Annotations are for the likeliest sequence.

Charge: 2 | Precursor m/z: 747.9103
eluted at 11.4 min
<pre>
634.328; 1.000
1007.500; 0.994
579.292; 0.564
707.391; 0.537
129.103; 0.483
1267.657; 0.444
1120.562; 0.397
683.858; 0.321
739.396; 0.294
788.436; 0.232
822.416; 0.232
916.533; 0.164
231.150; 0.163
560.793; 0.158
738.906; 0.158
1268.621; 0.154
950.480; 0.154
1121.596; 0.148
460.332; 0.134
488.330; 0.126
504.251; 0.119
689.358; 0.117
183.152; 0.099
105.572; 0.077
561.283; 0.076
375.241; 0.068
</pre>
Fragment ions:
375.241 → b3
460.332 → a4
488.330 → b4
504.251 → y9^2+
560.793 → y10^2+
561.283 → y5-H2O
579.292 → y5
634.328 → y11^2+
683.858 → y12^2+
707.391 → y6
738.906 → precursor-H2O^2+
739.396 → precursor-NH3^2+
788.436 → b7
822.416 → y7
916.533 → b8
950.480 → y8
1007.500 → y9
1267.657 → y11
Assignment: KVFLGQDKPGYSR
Assignment confidence: 0.99
Alternatives: -
Modified residues: none
Chemical formula: C68H107N19O19
Bonds covered: 8 of 12

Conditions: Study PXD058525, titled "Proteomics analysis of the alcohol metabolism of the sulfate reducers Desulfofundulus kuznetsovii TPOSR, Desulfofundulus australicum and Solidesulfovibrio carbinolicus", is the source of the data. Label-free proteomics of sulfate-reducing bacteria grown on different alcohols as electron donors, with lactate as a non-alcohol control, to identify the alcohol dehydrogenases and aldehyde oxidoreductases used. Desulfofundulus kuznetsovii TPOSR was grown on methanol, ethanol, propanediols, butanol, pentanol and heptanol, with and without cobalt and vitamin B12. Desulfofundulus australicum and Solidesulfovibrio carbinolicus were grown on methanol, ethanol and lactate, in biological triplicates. The sample: material: cells; genotype: wild type; treatment: electron donor: ethanol; dose: 20 mM; medium: sulfate basal medium with cobalt and vitamin B12; time: mid-exponential phase. Enzymatic digestion was performed using trypsin. The spectra come from Orbitrap Exploris 480, and fragmentation was by HCD.